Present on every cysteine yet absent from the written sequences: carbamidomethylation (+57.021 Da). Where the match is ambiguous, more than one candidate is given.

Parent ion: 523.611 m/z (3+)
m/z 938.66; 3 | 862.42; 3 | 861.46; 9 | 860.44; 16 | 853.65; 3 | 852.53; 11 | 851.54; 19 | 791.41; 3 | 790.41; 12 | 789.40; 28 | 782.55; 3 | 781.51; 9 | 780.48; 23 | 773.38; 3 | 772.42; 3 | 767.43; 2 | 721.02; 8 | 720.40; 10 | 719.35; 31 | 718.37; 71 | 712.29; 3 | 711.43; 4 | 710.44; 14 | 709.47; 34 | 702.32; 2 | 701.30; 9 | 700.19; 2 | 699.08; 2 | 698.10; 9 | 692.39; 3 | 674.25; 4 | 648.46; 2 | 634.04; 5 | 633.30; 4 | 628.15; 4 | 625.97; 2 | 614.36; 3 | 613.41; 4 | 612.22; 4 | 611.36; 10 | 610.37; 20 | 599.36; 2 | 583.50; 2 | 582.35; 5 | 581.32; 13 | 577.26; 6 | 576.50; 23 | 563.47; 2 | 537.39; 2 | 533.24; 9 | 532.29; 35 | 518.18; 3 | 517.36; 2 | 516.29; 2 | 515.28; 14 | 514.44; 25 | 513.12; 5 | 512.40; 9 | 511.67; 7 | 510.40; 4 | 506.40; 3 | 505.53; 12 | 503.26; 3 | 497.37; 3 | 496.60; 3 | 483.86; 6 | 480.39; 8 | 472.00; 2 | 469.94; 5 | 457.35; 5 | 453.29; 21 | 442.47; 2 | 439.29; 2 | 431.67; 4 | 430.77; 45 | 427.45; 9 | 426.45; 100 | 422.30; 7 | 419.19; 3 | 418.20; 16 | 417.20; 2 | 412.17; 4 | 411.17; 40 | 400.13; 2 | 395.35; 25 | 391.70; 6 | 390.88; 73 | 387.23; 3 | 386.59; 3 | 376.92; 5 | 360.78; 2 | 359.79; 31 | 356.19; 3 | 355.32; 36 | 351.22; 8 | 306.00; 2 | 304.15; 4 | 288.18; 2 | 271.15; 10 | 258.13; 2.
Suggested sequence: KAAPELVAAWNNER
Confidence in the match: 0.99
Elemental formula: C69H109N21O21; Theoretical neutral mass: 1567.8107 Da; Matched intensity: 68%; Cleavages seen: 10 of 13; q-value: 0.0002; Observed mass: 1567.811 Da; Order not fixed by the main ion series: K1-A3, P4-E5
Matched peaks: 271.15: b3, 304.15: y2, 351.22: b4-NH3, 355.32: b7++, 359.79: y5++, 390.88: b8++, 395.35: y6++, 418.20: y3, 419.19: y3 isotope, 426.45: b9++, 430.77: y7++, 497.37: b5, 532.29: y4, 533.24: y4 isotope, 576.50: b11++, 610.37: b6, 611.36: b6 isotope, 698.10: b13++, 701.30: y5-NH3, 702.32: y5-NH3 isotope, 709.47: b7, 710.44: b7 isotope, 718.37: y5, 719.35: y5 isotope, 772.42: y6-NH3, 780.48: b8, 781.51: b8 isotope, 789.40: y6, 790.41: y6 isotope, 851.54: b9, 852.53: b9 isotope, 860.44: y7, 861.46: y7 isotope

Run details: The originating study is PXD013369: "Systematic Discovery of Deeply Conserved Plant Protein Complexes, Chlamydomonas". Source organism: Chlamydomonas reinhardtii. Experimental condition: run type: fraction series; strain: UTEX 2337 (cell wall-less); material: whole cells; extract: nuclear extract (CelLytic PN kit); method: size exclusion fractionation (BioSep-SEC-s4000), Orbitrap Fusion; fraction: 27. Digestion was done with trypsin. Expect fragment mass errors of up to 0.5 m/z.